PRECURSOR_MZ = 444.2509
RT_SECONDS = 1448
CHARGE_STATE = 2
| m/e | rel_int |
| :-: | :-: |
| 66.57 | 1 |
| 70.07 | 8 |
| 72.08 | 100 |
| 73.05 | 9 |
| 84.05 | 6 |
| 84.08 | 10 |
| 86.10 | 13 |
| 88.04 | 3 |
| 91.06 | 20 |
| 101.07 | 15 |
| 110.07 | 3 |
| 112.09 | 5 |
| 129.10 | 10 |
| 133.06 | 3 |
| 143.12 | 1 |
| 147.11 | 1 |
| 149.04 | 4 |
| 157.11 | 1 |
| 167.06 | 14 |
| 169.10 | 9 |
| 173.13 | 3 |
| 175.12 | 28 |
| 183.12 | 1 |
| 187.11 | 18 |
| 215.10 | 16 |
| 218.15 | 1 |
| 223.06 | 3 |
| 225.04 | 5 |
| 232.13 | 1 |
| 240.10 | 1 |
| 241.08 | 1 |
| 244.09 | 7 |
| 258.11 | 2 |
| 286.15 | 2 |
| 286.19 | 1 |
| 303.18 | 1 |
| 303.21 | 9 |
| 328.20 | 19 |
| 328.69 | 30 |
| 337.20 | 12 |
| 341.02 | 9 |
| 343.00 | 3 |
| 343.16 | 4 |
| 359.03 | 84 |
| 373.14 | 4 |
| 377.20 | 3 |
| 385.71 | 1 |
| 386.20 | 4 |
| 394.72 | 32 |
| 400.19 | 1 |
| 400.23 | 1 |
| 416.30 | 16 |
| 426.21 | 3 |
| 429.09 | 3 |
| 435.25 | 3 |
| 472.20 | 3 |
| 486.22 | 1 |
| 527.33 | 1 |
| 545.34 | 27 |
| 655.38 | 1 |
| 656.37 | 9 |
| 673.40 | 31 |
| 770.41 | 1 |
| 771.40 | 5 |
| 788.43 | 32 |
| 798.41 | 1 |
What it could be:
1. VDQELKR | 99%
Elemental formula: C37H66N12O13
Calculated monoisotopic mass: 886.4872 Da
Precursor error: +0.0 ppm
Order not fixed by the main ion series: none
Explained peaks: V immonium (72.08) | E-18 immonium (84.05) | K-17 immonium (84.08) | L/I immonium (86.10) | D immonium (88.04) | Q immonium (101.07) | R-17 immonium (112.09) | y1-18 (157.11) | y1 (175.12) | a2 (187.11) | b2 (215.10) | int. QE-18 (240.10) | int. DQ (244.09) | int. QE (258.11) | y2-17 (286.19) | y2 (303.21) | y5-18^2+ (328.20) | y5-17^2+ (328.69) | y5^2+ (337.20) | b3 (343.16) | int. DQE (373.14) | y6-18^2+ (385.71) | y6-17^2+ (386.20) | y6^2+ (394.72) | y3 (416.30) | parent-18^2+ (435.25) | b4 (472.20) | int. DQEL (486.22) | y4-18 (527.33) | y4 (545.34) | y5-17 (656.37) | y5 (673.40) | y6-17 (771.40) | y6 (788.43)

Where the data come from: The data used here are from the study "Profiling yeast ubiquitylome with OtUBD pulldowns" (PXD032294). Species sampled: Saccharomyces cerevisiae. Recorded for this sample: material: whole cell lysate, affinity pulldown eluate; medium: YPD; time: mid-exponential phase. Enzyme used for proteolysis: trypsin. Mass spectrometer used: Q Exactive.